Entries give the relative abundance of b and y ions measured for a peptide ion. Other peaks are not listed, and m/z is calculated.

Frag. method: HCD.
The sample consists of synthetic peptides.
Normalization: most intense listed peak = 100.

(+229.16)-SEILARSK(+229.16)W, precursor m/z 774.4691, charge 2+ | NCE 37
205.097 [40] = y1
317.202 [33] = b1
446.245 [100] = b2
450.279 [21] = b6^2
551.850 [26] = y7^2
559.329 [71] = b3
562.355 [52] = y2
649.387 [57] = y3
743.450 [81] = b5
876.525 [33] = y5
899.551 [31] = b6
986.583 [21] = b7
989.609 [38] = y6
1102.693 [57] = y7
1231.736 [29] = y8

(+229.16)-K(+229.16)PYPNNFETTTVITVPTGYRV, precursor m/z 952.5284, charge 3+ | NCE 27
294.218 [9] = b1^2
424.276 [18] = b3^2
529.824 [12] = b5^2
586.845 [18] = b6^2
587.428 [26] = b1
660.379 [35] = b7^2
692.373 [100] = y6
724.901 [50] = b8^2
775.424 [41] = b9^2
791.441 [24] = y7
825.948 [53] = b10^2
847.544 [12] = b3
876.472 [56] = b11^2
892.489 [74] = y8
926.006 [44] = b12^2
982.548 [50] = b13^2
1005.573 [76] = y9
1033.072 [24] = b14^2
1104.641 [24] = y10
1205.689 [21] = y11
1306.737 [21] = y12
1536.827 [9] = y14

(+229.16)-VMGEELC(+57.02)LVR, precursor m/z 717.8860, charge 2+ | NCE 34
175.119 [100] = y1
329.239 [97] = b1
387.271 [11] = y3
460.279 [29] = b2
517.301 [11] = b3
646.343 [44] = b4
660.386 [38] = y5
775.386 [51] = b5
789.429 [26] = y6
888.470 [59] = b6
975.493 [39] = y8
1048.500 [40] = b7
1106.533 [100] = y9
1161.585 [43] = b8
1260.653 [23] = b9

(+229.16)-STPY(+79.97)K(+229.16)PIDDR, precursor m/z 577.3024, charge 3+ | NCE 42
175.119 [62] = y1
290.146 [100] = y2
317.202 [15] = b1
405.173 [8] = y3
418.250 [21] = b2
558.299 [12] = b5^2
615.310 [11] = y5
656.829 [5] = y8^2
663.367 [3] = b7^2
707.352 [2] = y9^2
720.881 [8] = b8^2
758.332 [1] = b4
778.394 [4] = b9^2

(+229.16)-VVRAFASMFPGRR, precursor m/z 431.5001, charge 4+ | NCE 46
175.119 [100] = y1
243.151 [24] = y4^2
292.708 [18] = b3^2
316.685 [7] = y5^2
329.239 [42] = b1
331.220 [5] = y2
388.242 [9] = y3
401.760 [18] = b5^2
425.721 [4] = y7^2
428.307 [19] = b2
437.279 [20] = b6^2
461.240 [5] = y8^2
480.795 [34] = b7^2
485.294 [23] = y4
546.315 [4] = b8^2
570.293 [5] = y10^2
632.363 [6] = y5
960.583 [3] = b7

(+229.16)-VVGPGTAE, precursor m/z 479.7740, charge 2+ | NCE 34
148.060 [68] = y1
219.098 [48] = y2
320.145 [2] = y3
329.239 [35] = b1
428.307 [44] = b2
474.219 [3] = y5
485.328 [100] = b3
639.403 [58] = b5
740.450 [53] = b6
811.488 [17] = b7

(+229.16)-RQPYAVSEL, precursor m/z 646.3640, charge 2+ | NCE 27
132.102 [3] = y1
261.145 [2] = y2
348.177 [9] = y3
386.271 [3] = b1
387.727 [4] = b4^2
423.245 [6] = b5^2
472.779 [30] = b6^2
514.330 [8] = b2
516.295 [20] = b7^2
580.817 [100] = b8^2
778.398 [6] = y7
845.483 [8] = b5
944.552 [13] = b6
1031.583 [4] = b7

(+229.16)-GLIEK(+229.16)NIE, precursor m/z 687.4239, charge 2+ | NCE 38
287.192 [28] = b1
400.276 [49] = b2
500.334 [33] = b5^2
513.360 [42] = b3
557.355 [100] = b6^2
613.897 [54] = b7^2
642.402 [41] = b4
732.445 [25] = y4
861.488 [24] = y5
974.572 [22] = y6
1087.656 [9] = y7

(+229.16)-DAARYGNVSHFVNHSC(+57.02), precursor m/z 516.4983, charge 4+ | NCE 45
179.048 [83] = y1
266.081 [28] = y2
322.190 [20] = b4^2
345.197 [38] = b1
403.139 [14] = y3
403.722 [2] = b5^2
416.234 [19] = b2
432.232 [14] = b6^2
434.225 [7] = b10^3
487.271 [14] = b3
489.254 [100] = b7^2
517.182 [5] = y4
538.788 [25] = b8^2
582.304 [68] = b9^2
616.251 [2] = y5
650.833 [33] = b10^2
724.368 [3] = b11^2
763.319 [2] = y6
977.500 [5] = b7
1076.569 [1] = b8
1163.601 [5] = b9

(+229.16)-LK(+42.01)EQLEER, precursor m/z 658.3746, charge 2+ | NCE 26
175.119 [49] = y1
304.162 [100] = y2
343.254 [21] = b1
385.734 [6] = b4^2
433.204 [3] = y3
442.276 [6] = b5^2
506.797 [2] = b6^2
513.360 [12] = b2
546.288 [2] = y4
642.402 [26] = b3
674.347 [16] = y5
770.461 [15] = b4
803.389 [6] = y6
883.545 [13] = b5
973.495 [10] = y7
1012.588 [41] = b6
1141.630 [17] = b7

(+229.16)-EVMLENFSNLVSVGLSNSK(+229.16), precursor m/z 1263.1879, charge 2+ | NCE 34
359.213 [43] = b1
376.276 [27] = y1
458.281 [53] = b2
463.308 [25] = y2
560.332 [2] = y9^2
577.351 [20] = y3
589.322 [62] = b3
664.383 [40] = y4
702.406 [46] = b4
777.467 [13] = y5
831.448 [47] = b5
834.488 [100] = y6
933.557 [24] = y7
945.491 [30] = b6
1020.589 [74] = y8
1092.560 [20] = b7
1119.657 [25] = y9
1179.592 [11] = b8
1232.741 [10] = y10
1293.635 [13] = b9
1346.784 [8] = y11
1406.719 [15] = b10
1433.816 [9] = y12
1505.787 [13] = b11
1580.885 [2] = y13
1592.819 [4] = b12
1694.927 [5] = y14
1823.970 [2] = y15

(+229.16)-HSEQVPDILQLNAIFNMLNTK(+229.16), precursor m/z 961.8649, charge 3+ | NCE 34
356.185 [14] = b4^2
367.229 [9] = b1
376.276 [51] = y1
405.719 [14] = b5^2
477.323 [31] = y2
511.759 [43] = b7^2
568.301 [46] = b8^2
591.366 [47] = y3
624.843 [19] = b9^2
688.872 [35] = b10^2
704.450 [34] = y4
711.362 [22] = b4
745.414 [22] = b11^2
802.436 [13] = b12^2
810.431 [100] = b5
818.458 [8] = y12^2
835.491 [21] = y5
837.954 [43] = b13^2
949.534 [24] = y6
1022.510 [22] = b7
1096.602 [47] = y7
1135.594 [15] = b8
1209.686 [18] = y8
1248.679 [22] = b9
1280.723 [10] = y9
1394.766 [7] = y10